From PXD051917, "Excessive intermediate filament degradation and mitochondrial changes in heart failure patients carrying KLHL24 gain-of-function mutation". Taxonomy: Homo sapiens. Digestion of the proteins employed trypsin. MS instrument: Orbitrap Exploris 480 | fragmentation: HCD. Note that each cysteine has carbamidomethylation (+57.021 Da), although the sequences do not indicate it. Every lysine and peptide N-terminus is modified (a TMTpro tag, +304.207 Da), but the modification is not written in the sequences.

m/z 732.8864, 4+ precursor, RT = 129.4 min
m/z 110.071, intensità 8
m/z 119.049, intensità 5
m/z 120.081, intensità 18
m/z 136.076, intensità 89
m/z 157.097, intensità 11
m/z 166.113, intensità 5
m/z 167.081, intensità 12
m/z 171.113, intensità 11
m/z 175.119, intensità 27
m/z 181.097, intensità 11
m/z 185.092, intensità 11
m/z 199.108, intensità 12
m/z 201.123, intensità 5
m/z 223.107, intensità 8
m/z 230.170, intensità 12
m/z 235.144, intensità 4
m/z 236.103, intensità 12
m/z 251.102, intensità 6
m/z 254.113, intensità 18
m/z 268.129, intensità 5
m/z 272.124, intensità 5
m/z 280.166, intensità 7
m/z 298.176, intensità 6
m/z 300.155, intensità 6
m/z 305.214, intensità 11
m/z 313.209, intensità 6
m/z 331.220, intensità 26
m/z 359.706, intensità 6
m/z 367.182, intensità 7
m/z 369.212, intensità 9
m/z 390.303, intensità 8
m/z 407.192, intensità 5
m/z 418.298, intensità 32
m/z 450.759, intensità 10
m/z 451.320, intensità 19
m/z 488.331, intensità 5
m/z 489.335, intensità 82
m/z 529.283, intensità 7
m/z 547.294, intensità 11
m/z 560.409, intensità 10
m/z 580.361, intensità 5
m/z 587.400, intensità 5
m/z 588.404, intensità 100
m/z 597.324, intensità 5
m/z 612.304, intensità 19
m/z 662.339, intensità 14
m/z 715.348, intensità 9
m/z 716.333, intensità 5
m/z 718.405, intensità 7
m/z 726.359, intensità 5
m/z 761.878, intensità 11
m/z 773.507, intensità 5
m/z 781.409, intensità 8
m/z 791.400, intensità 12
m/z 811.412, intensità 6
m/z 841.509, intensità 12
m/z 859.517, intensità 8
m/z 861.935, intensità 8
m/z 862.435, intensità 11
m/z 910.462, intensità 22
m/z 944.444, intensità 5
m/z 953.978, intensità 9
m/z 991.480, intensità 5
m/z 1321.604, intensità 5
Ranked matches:
- IAVPSSYSPTVALDYVLDADTDRR (99%)
Chemical formula: C123[13C]7H207N31[15N]2O43
Precursor error: -1.2 ppm
Bond coverage: 15 of 23
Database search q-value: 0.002
From protein: Integrin alpha-7 (ITGA7, Q13683)
Organism: Homo sapiens
Precursor neutral mass: 2927.516 Da
Peptide ends: one end was not made by the enzyme
What each peak is: 136.076 [Y immonium] | 157.097 [int(PS-28)] | 166.113 [y2(2+)] | 167.081 [int(PS-18)] | 171.113 [int(AV)] | 175.119 [y1] | 181.097 [int(PT-18)] | 185.092 [int(PS)] | 199.108 [int(PT)] | 201.123 [int(TV)] | 223.107 [int(SY-28)] | 251.102 [int(SY)] | 254.113 [int(PSS-18)] | 272.124 [int(PSS)] | 280.166 [int(PTV-18)] | 298.176 [int(PTV)] | 300.155 [int(ALD)] | 305.214 [cleaved tag] | 313.209 [y2-18] | 331.220 [y2] | 367.182 [y6(2+)] | 369.212 [int(PTVA)] | 390.303 [a1] | 418.298 [b1] | 489.335 [b2] | 529.283 [y4-18] | 547.294 [y4] | 560.409 [a3] | 588.404 [b3] | 597.324 [int(PTVALD)] | 612.304 [y10(2+)] | 715.348 [y6-18] | 716.333 [y6-17] | 726.359 [y12(2+)] | 761.878 [y13(2+)] | 811.412 [y14(2+)] | 841.509 [b6-18] | 859.517 [b6] | 861.935 [y15(2+)] | 862.435 [y15(2+)+i] | 910.462 [y16(2+)] | 944.444 [y8-17] | 953.978 [y17(2+)] | 1321.604 [y11-17]